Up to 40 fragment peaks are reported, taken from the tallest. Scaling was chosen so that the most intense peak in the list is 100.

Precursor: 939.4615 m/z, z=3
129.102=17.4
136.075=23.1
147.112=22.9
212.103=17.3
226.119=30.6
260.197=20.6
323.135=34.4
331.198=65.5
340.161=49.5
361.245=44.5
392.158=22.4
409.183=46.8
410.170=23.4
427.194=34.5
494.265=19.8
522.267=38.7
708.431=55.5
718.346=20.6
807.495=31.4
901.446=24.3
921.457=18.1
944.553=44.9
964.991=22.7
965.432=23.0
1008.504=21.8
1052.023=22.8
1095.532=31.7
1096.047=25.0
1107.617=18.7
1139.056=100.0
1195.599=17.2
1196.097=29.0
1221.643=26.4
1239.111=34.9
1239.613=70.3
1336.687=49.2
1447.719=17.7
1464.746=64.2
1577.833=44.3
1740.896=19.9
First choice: NPQSISSSSSTYLQDNYHVSFITIK
Certainty: 0.99
PTMs: none
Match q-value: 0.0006
Observed mass: 2815.363 Da
Fragment assignments:
y1-H2O	129.10
imm Y	136.08
y1	147.11
b2	212.10
int PQ	226.12
y2	260.20
b3-NH3	323.14
b3	340.16
y3	361.25
b4-H2O	409.18
b4-NH3	410.17
b4	427.19
b5-H2O	522.27
y6	708.43
y7	807.50
y24 3+	901.45
y8	944.55
y16 2+	964.99
y17 2+	1008.50
y18 2+	1052.02
y19 2+	1095.53
y9	1107.62
y20 2+	1139.06
y21 2+	1195.60
y21 2+ M+1	1196.10
y22 2+	1239.11
y22 2+ M+1	1239.61
y11	1336.69
y12-NH3	1447.72
y12	1464.75
y13	1577.83
y14	1740.90

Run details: The biological material was derived from Lepeophtheirus salmonis. Sample conditions: material: cement (egg string material); time: adult female; extract: SDS-PAGE gel band at 100 kDa. Peptides were produced with trypsin as the protease. MS2 spectra: HCD, acquired on Orbitrap Eclipse.